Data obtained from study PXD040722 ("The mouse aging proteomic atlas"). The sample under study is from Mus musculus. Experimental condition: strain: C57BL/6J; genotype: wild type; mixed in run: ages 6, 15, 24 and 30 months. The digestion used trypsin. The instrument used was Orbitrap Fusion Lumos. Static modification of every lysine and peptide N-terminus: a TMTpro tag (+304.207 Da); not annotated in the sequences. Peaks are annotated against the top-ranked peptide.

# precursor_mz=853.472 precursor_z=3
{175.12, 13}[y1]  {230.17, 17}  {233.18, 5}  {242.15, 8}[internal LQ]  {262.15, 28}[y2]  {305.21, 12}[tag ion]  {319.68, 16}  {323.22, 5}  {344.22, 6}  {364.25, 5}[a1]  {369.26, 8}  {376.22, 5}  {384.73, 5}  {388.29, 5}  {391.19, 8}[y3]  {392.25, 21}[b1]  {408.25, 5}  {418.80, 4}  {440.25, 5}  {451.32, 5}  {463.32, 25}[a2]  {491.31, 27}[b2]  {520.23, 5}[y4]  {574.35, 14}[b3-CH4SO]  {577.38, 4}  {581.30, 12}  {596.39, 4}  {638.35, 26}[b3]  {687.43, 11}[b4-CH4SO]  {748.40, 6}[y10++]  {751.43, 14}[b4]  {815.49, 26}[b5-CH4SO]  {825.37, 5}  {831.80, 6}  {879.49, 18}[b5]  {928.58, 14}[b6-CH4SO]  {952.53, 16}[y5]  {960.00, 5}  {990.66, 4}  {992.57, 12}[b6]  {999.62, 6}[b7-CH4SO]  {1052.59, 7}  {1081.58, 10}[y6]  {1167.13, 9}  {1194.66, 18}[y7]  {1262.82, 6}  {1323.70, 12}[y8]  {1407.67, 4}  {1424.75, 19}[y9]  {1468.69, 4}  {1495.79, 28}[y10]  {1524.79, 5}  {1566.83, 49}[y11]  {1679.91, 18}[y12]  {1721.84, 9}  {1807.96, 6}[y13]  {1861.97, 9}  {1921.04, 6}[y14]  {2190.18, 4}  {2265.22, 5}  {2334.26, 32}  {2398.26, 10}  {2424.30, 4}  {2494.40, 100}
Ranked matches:
  SVM(ox)LQIAATELEKEESR (0.99)
Theoretical neutral mass: 2557.3918 Da
Share of listed intensity explained: 59%
Bonds covered: 16 of 16
Protein match: Troponin I, fast skeletal muscle (Tnni2, P13412)
Protein positions: 20-36
Species: Mus musculus